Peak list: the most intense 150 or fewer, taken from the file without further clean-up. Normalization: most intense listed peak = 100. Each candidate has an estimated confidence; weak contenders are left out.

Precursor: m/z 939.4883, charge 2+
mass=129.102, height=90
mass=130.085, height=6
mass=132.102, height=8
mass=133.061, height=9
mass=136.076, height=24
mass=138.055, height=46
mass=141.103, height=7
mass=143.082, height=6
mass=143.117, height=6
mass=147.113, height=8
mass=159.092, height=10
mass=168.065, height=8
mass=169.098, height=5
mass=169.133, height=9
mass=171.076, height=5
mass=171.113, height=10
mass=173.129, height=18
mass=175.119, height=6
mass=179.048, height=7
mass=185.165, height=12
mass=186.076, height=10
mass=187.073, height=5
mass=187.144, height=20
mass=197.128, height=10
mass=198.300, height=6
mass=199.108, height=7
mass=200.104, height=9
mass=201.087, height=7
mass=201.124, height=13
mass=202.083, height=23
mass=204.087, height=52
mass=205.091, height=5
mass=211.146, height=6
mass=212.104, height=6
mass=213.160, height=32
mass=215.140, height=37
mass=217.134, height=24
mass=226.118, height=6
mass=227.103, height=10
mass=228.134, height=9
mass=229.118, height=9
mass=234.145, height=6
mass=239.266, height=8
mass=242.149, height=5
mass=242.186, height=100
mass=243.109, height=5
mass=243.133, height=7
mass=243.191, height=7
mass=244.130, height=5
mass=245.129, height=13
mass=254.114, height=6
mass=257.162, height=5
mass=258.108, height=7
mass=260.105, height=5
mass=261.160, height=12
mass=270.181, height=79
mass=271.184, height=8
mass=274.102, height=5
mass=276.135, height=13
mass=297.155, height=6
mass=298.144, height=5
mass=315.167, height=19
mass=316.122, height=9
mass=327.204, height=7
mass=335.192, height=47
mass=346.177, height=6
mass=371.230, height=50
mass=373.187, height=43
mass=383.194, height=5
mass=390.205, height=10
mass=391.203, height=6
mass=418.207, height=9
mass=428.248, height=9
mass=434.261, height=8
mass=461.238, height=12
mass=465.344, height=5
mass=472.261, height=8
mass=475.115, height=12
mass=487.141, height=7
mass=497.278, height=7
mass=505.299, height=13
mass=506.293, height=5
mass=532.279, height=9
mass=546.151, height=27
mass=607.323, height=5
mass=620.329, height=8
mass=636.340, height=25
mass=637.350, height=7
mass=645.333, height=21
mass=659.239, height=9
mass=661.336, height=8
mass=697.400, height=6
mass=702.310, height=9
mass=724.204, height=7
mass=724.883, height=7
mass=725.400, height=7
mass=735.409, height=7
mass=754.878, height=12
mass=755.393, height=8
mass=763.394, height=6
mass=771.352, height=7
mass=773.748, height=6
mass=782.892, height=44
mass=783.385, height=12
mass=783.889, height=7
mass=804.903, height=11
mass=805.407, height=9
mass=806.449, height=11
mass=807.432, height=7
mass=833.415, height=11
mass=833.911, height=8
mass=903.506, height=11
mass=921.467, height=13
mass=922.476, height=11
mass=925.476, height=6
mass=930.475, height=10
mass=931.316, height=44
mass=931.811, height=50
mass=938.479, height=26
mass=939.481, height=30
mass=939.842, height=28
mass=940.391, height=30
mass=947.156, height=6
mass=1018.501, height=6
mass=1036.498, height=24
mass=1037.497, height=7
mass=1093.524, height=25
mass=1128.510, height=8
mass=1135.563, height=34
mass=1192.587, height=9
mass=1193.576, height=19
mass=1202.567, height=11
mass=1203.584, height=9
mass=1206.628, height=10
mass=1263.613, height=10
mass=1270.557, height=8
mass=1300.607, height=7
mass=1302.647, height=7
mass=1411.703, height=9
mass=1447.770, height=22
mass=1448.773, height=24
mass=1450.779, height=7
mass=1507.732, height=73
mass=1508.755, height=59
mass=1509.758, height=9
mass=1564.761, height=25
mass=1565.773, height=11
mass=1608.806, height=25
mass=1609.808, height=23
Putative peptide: unknown
Precursor neutral mass: 1876.962 Da

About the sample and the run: The specimen is from Giardia lamblia ATCC 50803. The sample: material: trophozoite cells; medium: TYI-S-33; strain: WB-C6; genotype: parental, metronidazole sensitive. Cleavage enzyme: trypsin. Peptides were fragmented with HCD and the spectra were recorded on Q Exactive Plus.